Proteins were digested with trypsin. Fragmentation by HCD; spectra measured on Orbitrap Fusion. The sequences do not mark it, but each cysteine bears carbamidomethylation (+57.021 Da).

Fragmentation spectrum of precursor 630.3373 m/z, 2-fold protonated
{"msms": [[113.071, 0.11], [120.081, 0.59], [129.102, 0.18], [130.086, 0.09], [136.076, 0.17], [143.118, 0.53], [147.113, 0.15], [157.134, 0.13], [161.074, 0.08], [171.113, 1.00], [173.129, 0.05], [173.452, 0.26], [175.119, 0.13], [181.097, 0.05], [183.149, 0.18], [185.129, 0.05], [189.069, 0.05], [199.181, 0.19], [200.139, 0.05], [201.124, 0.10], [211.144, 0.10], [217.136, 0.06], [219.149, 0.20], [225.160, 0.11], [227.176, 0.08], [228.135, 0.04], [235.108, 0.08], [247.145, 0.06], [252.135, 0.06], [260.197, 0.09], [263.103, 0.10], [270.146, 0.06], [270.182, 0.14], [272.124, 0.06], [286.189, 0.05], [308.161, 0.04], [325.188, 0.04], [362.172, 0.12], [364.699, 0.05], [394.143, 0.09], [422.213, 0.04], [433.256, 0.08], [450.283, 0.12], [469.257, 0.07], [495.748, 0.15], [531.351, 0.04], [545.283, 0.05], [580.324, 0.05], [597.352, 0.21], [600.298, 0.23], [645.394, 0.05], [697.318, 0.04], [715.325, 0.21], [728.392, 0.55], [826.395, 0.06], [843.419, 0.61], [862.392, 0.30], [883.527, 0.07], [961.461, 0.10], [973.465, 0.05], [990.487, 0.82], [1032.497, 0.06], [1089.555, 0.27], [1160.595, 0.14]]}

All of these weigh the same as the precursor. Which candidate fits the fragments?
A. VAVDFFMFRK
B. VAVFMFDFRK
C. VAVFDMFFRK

Pick C, VAVFDMFFRK. b and y ion matches: 11 for A, 11 for B and 14 for C.

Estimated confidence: 0.99
Ions assigned: immonium F (120.081); y1-18 (129.102); y1-17 (130.086); a2 (143.118); y1 (147.113); b2 (171.113); int VF-28 (219.149); int FD-28 (235.108); int VF (247.145); int FD (263.103); b3 (270.182); y2-17 (286.189); int VFD (362.172); y5^2 (364.699); int FDM (394.143); y6^2 (422.213); y3-17 (433.256); y3 (450.283); y7^2 (495.748); y8^2 (545.283); y4-17 (580.324); y4 (597.352); y5 (728.392); y6-17 (826.395); y6 (843.419); y7-17 (973.465); y7 (990.487); y8 (1089.555); y9 (1160.595)